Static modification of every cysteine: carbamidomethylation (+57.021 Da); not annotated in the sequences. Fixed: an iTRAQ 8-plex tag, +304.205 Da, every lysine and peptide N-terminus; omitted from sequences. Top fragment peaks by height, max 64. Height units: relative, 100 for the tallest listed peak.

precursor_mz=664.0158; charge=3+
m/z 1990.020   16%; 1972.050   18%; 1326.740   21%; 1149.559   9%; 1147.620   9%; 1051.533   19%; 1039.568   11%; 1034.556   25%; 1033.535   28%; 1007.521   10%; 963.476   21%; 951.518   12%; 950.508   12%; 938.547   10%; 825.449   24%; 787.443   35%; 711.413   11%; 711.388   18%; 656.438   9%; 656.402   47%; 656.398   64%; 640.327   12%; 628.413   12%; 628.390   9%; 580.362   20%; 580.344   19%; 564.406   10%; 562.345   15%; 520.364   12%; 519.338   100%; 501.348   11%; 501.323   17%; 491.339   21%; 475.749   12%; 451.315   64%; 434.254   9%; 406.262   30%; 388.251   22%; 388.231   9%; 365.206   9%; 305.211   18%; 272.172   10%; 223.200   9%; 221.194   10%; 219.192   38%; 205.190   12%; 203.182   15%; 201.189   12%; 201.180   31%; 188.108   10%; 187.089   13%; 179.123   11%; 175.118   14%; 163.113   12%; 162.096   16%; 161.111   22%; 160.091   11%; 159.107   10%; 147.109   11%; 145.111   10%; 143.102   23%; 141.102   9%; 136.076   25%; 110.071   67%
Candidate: TLHMYTLNMEK at M+1
Conf.: highly likely
Modifications: only the fixed ones | Elemental formula: C74[13C]14H145N21[15N]2O24S2 | Backbone bonds with an ion: 9 of 10 | Order not fixed by the main ion series: T6-L7
Identified fragments: 110.071 (immonium H) | 136.076 (immonium Y) | 305.211 (whole tag) | 406.262 (b1) | 451.315 (y1) | 475.749 (b5^2) | 519.338 (b2) | 562.345 (y2-H2O) | 580.362 (y2) | 628.413 (a3) | 656.402 (b3) | 711.413 (y3) | 787.443 (b4) | 825.449 (y4) | 950.508 (b5) | 951.518 (b5+i) | 1033.535 (b6-H2O) | 1039.568 (y6)

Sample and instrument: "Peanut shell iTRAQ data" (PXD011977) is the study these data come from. Organism(s): Arachis hypogaea. Experimental condition: run type: fraction series; material: shell; extract: high-pH reversed-phase peptide fraction; itraq channels: mixed treatment conditions. Cleavage enzyme: trypsin. Measurements were performed with TripleTOF 5600 as the instrument.